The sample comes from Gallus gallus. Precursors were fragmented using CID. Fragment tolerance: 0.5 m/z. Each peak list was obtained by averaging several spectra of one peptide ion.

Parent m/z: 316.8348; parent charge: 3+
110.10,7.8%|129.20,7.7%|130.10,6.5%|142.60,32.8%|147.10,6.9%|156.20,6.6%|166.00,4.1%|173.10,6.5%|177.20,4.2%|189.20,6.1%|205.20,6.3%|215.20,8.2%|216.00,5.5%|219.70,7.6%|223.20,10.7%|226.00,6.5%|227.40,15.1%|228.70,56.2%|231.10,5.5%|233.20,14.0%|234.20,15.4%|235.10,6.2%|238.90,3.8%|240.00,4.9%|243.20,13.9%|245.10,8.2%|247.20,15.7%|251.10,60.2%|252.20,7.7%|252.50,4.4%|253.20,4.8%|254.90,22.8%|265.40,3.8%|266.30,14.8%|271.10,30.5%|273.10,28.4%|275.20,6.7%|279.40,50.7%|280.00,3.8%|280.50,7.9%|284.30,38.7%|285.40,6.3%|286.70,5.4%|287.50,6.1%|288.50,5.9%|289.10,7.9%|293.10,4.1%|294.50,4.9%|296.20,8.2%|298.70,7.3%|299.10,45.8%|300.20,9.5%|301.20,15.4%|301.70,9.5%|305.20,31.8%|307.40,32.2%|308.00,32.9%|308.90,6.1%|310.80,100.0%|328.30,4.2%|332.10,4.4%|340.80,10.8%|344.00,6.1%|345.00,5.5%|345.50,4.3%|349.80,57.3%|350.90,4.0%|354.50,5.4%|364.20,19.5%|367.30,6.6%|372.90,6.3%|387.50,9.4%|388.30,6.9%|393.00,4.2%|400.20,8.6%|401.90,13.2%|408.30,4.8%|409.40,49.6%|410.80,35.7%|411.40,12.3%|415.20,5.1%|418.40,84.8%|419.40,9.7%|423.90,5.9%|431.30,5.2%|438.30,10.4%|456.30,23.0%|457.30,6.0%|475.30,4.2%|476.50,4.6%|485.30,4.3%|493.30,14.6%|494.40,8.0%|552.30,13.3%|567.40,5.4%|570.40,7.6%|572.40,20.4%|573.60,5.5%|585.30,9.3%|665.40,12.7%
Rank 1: LHIEGDHK
Confidence: 99%
Lower-ranked matches: none close
PTMs: none; Molecular formula: C41H65N13O13; Matched intensity: 44%; Bond coverage: 6 of 7; Order not shown by the fragments: G5-D6
Fragment assignments: imm(H) (110.10), y2^2+ (142.60), y1 (147.10), a2 (223.20), y4^2+ (228.70), b2-H2O (233.20), b4^2+ (247.20), b2 (251.10), y7^3+ (279.40), y2 (284.30), precursor-H2O^3+ (310.80), y6^2+ (349.80), b3 (364.20), b7^2+ (401.90), y7^2+ (418.40), y4 (456.30), y4 13C (457.30), b4 (493.30), y5 (585.30), b6 (665.40)